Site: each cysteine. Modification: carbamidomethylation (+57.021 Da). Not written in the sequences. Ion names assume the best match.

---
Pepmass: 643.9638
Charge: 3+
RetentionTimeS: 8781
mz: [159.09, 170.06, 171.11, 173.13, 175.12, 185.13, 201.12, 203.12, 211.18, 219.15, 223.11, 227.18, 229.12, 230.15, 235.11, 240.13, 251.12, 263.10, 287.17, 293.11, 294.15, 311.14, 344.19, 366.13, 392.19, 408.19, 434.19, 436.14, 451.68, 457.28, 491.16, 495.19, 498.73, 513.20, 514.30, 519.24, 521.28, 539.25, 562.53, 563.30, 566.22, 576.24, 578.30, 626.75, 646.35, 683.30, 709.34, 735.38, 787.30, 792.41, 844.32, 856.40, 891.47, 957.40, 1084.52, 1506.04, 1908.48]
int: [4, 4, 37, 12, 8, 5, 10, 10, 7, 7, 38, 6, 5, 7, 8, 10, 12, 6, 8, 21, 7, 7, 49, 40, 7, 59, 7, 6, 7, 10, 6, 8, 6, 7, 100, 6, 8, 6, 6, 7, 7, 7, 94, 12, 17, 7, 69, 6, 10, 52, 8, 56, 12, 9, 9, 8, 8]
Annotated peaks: 294.15 y(2) +M[Oxidation]K; 408.19 y(4) +GG; 521.28 y(5) +I; 578.30 y(6) +G; 709.34 y(7) +M; 856.40 y(8) +F; 1084.52 y(10) +EV; 171.11 b(2) +GL; 683.30 b(6); 287.17 y(3)-CH4SO; 344.19 y(4)-CH4SO; 457.28 y(5)-CH4SO; 514.30 y(6)-CH4SO; 792.41 y(8)-CH4SO; 891.47 y(9)-CH4SO; 240.13 b(3)-H2O; 957.40 b(8)-H2O; 230.15 a(3); 366.13 internal-SYD; 513.20 internal-SYDF; 539.25 internal-FYEV
Assignment: GLSYDFYEVFMGIGGM[Oxidation]K
Est. probability: 99%
Chemical formula: C89H128N18O26S2 | Calculated monoisotopic mass: 1928.8689 Da | Cleavages seen: 9 of 16 | Protein match: Adenosine deaminase 2 (ADA2, Q9NZK5) | Organism: Homo sapiens

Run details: This one is from Homo sapiens. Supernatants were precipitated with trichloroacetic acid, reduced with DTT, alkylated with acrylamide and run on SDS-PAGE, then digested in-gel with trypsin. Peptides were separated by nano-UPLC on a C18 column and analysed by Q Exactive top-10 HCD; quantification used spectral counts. Protease: trypsin. The data were collected using HCD fragmentation.